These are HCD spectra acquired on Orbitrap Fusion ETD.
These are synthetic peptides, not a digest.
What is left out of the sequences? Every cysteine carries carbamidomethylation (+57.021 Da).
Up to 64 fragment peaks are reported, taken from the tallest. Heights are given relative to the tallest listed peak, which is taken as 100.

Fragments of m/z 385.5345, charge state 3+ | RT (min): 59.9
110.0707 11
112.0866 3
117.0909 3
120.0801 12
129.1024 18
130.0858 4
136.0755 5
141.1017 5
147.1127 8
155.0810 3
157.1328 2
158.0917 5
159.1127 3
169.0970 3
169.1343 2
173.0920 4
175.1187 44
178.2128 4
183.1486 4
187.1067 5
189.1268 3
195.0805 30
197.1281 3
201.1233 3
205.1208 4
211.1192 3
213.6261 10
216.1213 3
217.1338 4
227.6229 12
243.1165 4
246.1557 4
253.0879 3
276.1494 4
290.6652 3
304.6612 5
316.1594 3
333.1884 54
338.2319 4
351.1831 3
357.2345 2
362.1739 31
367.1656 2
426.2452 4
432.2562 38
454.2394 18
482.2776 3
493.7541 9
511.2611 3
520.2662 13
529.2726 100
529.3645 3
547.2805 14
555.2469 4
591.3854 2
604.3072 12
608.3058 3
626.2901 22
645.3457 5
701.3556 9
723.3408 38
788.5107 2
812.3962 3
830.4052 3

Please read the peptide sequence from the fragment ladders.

The precursor has m/z 385.5345 and charge 3+, which gives a neutral mass of 1153.582 Da.

Take water plus a proton (19.018) as the start and read the y series from the C-terminus:
y1 175.1187: +156.1009 = R
y2 246.1557: +71.0370 = A
y3 333.1884: +87.0327 = S
y4 432.2562: +99.0678 = V
y5 547.2805: +115.0243 = D
y6 604.3072: +57.0267 = G
y7 701.3556: +97.0484 = P
y8 830.4052: +129.0496 = E
Remainder from the last y ion to MH+: 324.18 = an unassigned stretch

b series (read from the N-terminus; start 1.007, a proton):
b2 169.0970: +168.0897 = tentatively A + P, order unknown
b4 454.2394: +285.1424 = tentatively E + R, or V + W, order unknown
b? 723.3408: +269.1014 = an unassigned stretch

Joining the ladders at b 169.0970 and y 830.4052: 156.09 = R

These steps get as far as [168.0897]REPGDVSAR, leaving the gaps open.

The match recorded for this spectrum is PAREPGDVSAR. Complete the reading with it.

The gap of 168.0897 is PA, calculated 168.090.
Total: 1153.584 Da calculated, 1153.582 Da from the precursor.

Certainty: confident, 99%
Peak labels:
175.1187 → y1
246.1557 → y2
333.1884 → y3
432.2562 → y4
547.2805 → y5
604.3072 → y6
701.3556 → y7
351.1831 → y7^2
830.4052 → y8
493.7541 → y9^2
529.2726 → y10^2
169.0970 → b2
454.2394 → b4
227.6229 → b4^2
276.1494 → b5^2
304.6612 → b6^2
723.3408 → b7
362.1739 → b7^2
158.0917 → y1-NH3
316.1594 → y3-NH3
812.3962 → y8-H2O
520.2662 → y10-H2O^2
141.1017 → a2
426.2452 → a4
155.0810 → internal PG
159.1127 → internal VS-CO
187.1067 → internal VS
112.0866 → imm R-NH3